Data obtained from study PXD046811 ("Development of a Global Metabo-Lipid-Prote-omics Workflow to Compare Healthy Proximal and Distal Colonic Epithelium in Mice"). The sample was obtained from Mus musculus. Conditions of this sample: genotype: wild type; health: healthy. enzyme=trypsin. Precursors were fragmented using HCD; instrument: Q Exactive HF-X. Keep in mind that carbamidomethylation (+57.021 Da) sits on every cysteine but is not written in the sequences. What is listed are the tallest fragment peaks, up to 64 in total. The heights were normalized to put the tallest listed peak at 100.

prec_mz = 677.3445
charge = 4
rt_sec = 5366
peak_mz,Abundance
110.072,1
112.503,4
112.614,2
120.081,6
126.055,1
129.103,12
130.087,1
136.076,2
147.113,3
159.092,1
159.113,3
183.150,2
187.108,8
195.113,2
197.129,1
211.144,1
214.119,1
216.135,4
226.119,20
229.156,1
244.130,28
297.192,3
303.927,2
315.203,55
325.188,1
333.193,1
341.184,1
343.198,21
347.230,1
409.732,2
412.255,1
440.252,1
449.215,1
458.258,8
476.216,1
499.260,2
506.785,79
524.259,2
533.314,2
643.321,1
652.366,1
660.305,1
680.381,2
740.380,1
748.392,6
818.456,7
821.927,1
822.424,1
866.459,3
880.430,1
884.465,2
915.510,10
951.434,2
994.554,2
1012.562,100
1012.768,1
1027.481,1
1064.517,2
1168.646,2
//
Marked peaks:
147.113  y1 +K
347.230  y3 +SL
643.321  y11++
748.392  y13++ +PL
499.260  y13+++
821.927  y14++ +F
524.259  b4
951.434  b8
476.216  b8++
1064.517  b9 +I
129.103  y1-H2O
130.087  y1-NH3
110.072  immonium H
120.081  immonium F
159.092  immonium W
822.424  y14++ isotope
Interpretation: WSHIPSENIFPLETNETNHISLK (confidence 0.90)
Intensity explained: 10%
Bond coverage: 7 of 22
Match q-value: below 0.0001
Taxon: Mus musculus
Neutral mass: 2705.349 Da
Likely interfering peptide: VSGVPPPQIFWK (2+), giving b2 187.108, b3 244.130, y2 333.193, b4 343.198, b5 440.252, y6 818.456, y7 915.510, y8 1012.562, y10 1168.646